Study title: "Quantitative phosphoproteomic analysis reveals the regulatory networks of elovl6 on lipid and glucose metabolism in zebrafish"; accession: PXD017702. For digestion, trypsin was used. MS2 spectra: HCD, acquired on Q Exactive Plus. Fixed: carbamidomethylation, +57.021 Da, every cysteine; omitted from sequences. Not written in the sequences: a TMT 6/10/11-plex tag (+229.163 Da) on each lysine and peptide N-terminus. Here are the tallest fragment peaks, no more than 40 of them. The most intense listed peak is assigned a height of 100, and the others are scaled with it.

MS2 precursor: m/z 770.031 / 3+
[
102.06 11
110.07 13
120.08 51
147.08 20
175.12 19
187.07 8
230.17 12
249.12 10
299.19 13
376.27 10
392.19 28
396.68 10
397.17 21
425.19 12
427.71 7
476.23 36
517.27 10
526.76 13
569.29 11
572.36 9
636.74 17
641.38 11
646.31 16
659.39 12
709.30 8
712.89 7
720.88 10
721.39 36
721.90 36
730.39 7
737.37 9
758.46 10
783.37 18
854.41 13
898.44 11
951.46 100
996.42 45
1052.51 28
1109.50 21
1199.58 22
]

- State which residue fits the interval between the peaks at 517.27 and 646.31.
  The observed gap, 129.04, agrees with the residue mass of glutamate (E), 129.04.

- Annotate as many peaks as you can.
  175.12 y1 +R, 517.27 y4 +ENV, 646.31 y5 +E, 783.37 y6 +H, 392.19 y6^2, 854.41 y7 +A, 427.71 y7^2, 951.46 y8 +P, 476.23 y8^2, 1052.51 y9 +T, 526.76 y9^2, 1199.58 y10 +F, 397.17 b1 +S(ph), 709.30 b4 +PTN, 996.42 b7 +TGE, 1109.50 b8 +L, 898.44 b7-H3PO4, 737.37 p-H3PO4^3, 187.07 int(GE), 249.12 int(FT), 102.06 immonium E, 110.07 immonium H, 120.08 immonium F, 230.17 whole tag

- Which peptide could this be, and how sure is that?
  S(ph)PTNTGELFTPAHEENVR, probability 0.99

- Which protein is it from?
  Mapk-regulated corepressor-interacting protein 1 (mcrip1, Q0P4B9), residues 20 to 37.

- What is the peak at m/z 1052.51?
  That peak, m/z 1052.51, is y9: the last 9 residues (TPAHEENVR), charge 1+.

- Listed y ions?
  y1, y4, y5, y6, y7, y8, y9 and y10.